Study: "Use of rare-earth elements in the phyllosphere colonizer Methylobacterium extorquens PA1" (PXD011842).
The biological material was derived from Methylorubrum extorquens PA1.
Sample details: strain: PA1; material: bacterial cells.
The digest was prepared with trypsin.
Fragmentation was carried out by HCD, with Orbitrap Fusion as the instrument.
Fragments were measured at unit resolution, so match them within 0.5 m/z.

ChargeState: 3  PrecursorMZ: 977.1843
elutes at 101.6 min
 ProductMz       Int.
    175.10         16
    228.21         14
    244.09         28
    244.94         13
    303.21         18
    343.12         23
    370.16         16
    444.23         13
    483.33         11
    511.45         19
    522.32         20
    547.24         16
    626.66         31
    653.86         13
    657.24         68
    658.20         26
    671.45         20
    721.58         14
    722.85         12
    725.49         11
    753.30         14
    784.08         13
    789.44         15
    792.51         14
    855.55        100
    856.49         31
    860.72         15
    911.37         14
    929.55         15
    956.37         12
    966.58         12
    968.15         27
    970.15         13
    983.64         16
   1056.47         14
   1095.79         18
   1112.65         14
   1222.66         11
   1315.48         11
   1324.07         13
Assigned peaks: y1 +R (175.10), y2 +Q (303.21), y5 +PQE (657.24), y7 +PT (855.55), y8 +Q (983.64), b2 +DQ (244.09), b3 +V (343.12), b4 +T (444.23), b6 +NL (671.45), b11^2+ (626.66), b13^2+ +VV (725.49), b16^2+ +AQA (860.72), b8-NH3 (911.37), y5 iso1 (658.20), y7 iso1 (856.49)
ID: DQVTNLEQPILVVAQAVQQPTPQEQR - 90%
Chemical formula: C126H209N37O43
Calculated monoisotopic mass: 2928.5305 Da
Intensity explained: 54%
Bond coverage: 12 of 25
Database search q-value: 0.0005
Measured neutral mass: 2928.531 Da
Order taken from the database: D1-Q2, N5-L6, E7-L11, A14-A16, V17-Q18, P20-T21, P22-E24